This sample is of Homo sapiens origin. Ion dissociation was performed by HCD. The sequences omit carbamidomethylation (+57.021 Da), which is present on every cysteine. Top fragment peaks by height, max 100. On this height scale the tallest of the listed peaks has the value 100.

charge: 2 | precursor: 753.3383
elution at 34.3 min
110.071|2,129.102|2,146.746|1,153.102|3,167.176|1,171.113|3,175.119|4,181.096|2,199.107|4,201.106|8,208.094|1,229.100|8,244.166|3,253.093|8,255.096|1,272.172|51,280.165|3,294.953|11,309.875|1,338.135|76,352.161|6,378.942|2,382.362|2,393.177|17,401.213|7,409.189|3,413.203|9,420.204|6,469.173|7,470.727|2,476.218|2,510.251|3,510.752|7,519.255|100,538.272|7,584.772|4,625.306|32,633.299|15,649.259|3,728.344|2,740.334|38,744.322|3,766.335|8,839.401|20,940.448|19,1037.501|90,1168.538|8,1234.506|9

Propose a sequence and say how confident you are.
[-17.0265]-QEPMPTVDSHEPR
Match confidence: 99%
Close rivals: -

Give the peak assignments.
imm. H = 110.071, int(PT-28) = 171.113, y1 = 175.119, int(PT-18) = 181.096, int(PT) = 199.107, int(PM-28) = 201.106, int(PM) = 229.100, y2 = 272.172, b3 = 338.135, y3 = 401.213, int(PTVD) = 413.203, y7^2 = 420.204, b4 = 469.173, y8^2 = 470.727, y9-18^2 = 510.251, y9^2 = 519.255, y4 = 538.272, y10^2 = 584.772, y5 = 625.306, y11^2 = 633.299, b6-18 = 649.259, y6 = 740.334, b7 = 766.335, y7 = 839.401, y8 = 940.448, y9 = 1037.501, y10 = 1168.538, b11 = 1234.506

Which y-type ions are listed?
y1, y2, y3, y4, y5, y6, y7, y8, y9, y10 and y11.

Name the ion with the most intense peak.
The peak at m/z 519.255 belongs to y9^2, i.e. the last 9 residues (PTVDSHEPR), charge 2+.